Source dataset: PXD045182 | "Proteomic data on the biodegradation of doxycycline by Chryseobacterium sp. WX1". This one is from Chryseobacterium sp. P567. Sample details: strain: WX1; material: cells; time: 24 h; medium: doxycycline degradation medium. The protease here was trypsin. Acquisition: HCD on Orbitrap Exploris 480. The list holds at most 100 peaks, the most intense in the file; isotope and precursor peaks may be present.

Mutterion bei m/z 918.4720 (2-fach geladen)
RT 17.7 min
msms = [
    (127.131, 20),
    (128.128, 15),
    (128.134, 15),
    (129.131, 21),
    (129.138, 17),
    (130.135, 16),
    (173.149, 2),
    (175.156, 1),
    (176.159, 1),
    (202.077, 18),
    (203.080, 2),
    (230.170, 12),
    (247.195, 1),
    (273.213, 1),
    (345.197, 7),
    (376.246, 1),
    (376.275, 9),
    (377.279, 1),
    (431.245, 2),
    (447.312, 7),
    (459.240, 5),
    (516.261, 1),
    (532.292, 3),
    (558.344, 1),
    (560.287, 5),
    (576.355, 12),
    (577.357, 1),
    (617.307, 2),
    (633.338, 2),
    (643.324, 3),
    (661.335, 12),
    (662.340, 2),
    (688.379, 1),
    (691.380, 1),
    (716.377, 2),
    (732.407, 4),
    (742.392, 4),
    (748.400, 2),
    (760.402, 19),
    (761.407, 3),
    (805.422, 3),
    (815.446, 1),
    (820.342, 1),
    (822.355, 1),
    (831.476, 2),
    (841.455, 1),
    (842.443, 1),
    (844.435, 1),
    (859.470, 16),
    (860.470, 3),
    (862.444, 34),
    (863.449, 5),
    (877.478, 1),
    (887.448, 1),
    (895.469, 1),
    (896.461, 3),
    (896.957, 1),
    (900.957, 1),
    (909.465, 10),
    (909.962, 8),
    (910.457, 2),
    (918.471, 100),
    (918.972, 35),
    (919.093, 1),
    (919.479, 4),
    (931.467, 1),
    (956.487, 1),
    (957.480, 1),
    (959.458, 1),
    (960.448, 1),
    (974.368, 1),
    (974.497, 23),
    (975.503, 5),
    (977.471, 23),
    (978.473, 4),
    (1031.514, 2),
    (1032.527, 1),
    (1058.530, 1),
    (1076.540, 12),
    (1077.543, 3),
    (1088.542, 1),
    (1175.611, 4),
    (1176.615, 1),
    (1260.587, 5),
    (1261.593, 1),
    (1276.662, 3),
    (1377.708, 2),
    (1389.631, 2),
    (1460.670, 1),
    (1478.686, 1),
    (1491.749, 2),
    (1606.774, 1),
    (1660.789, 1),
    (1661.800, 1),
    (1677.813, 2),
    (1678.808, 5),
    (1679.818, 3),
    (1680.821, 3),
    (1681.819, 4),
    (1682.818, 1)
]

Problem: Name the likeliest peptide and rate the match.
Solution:
1. (+229.16)-DNTTVVN(+0.98)GGGDEAK(+229.16) (confidence 99%)

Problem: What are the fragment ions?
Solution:
918.471,prec^2
918.972,prec^2 iso1
862.444,y7
977.471,y8
974.497,b7
129.131,tag reporter
127.131,tag reporter
760.402,b5
129.138,tag reporter
130.135,tag reporter
859.470,b6
128.128,tag reporter
128.134,tag reporter
230.170,intact tag
1076.540,y9
576.355,y3
661.335,b4
909.465,prec-H2O^2
376.275,y1
909.962,prec-H2O^2 iso1
447.312,y2
345.197,b1
975.503,b7 iso1
863.449,y7 iso1
560.287,b3
1260.587,b11
459.240,b2
978.473,y8 iso1
732.407,a5
919.479,prec^2 iso2
1175.611,y10
742.392,b5-H2O
532.292,a3
761.407,b5 iso1
805.422,y6
1276.662,y11
860.470,b6 iso1
1077.543,y9 iso1
643.324,b4-H2O
633.338,a4
1389.631,b12
1491.749,y13
910.457,prec-H2O^2 iso2
748.400,y5
831.476,a6
662.340,b4 iso1
431.245,a2
1031.514,b8
1377.708,y12
960.448,y8-NH3
558.344,y3-H2O
691.380,y4
1261.593,b11 iso1
577.357,y3 iso1
959.458,y8-H2O
1460.670,b13
1088.542,b9
842.443,b6-NH3
957.480,b7-NH3
1176.615,y10 iso1
1058.530,y9-H2O
844.435,y7-H2O
956.487,b7-H2O
377.279,y1 iso1
841.455,b6-H2O